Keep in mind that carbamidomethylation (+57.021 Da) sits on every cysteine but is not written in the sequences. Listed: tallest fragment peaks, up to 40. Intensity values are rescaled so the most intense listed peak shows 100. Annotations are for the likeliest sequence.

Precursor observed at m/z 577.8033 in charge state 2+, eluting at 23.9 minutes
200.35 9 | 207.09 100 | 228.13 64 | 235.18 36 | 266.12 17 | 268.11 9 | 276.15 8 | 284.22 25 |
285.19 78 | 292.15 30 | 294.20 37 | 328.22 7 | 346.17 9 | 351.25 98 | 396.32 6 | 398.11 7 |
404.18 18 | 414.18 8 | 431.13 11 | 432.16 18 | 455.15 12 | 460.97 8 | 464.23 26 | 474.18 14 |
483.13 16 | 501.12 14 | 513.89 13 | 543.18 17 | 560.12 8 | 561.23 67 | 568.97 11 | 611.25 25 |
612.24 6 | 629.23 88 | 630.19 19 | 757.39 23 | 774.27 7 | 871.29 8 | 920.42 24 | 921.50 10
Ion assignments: y(2) (284.22), y(3) (431.13), y(5) (629.23), y(6) (757.39), y(7) (920.42), y(7) 2+ (460.97), b(2) (235.18), b(3) (398.11), b(7) (871.29), y(2)-H2O (266.12), y(3)-NH3 (414.18), y(5)-H2O (611.25), a(2) (207.09), precursor-H2O 2+ (568.97), y(5) 13C (630.19), y(7) 13C (921.50)
Best candidate: SFYKPTFHK (99%)
Modified residues: none; Chemical formula: C57H79N13O13; Explained intensity: 42%; Bonds covered: 5 of 8; Taxon: Bacillus subtilis; Measured neutral mass: 1153.592 Da

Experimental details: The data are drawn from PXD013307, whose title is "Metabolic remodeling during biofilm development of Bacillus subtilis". Sampled organism(s): Bacillus subtilis subsp. subtilis NCIB 3610 = ATCC 6051 = DSM 10. The sample: strain: NCIB 3610; material: pellicle biofilm cells; time: 28 h. Protease used: trypsin. Fragmentation mode: HCD. Low-resolution MS/MS; allow 0.5 m/z on fragment masses.